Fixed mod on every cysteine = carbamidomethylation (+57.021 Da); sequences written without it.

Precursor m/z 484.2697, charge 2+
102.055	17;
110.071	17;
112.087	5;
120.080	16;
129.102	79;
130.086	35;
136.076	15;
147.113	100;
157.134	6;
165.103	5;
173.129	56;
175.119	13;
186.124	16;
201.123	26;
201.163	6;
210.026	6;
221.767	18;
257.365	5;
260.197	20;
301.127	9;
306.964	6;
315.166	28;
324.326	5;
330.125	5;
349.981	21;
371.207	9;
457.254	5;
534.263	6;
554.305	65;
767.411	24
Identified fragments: 175.119 = y1 +R, 457.254 = y4 +PGQ, 554.305 = y5 +P, 767.411 = y7 +NV, 201.123 = b2 +TV, 315.166 = b3 +N, 173.129 = a2, 112.087 = imm(R-17)
Peptide matches:
1. TVNVPPGQR, almost certain, 99%
Mods: none; Calculated monoisotopic mass: 966.5247 Da; Share of listed intensity explained: 35%; Bond coverage: 5 of 8; Measured neutral mass: 966.525 Da; Order not shown by the fragments: T1-V2, P6-Q8

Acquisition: The sample was digested using trypsin. Acquisition was done on Orbitrap Fusion. Where isotope peaks gave a fragment's charge, it was converted to its singly charged m/z.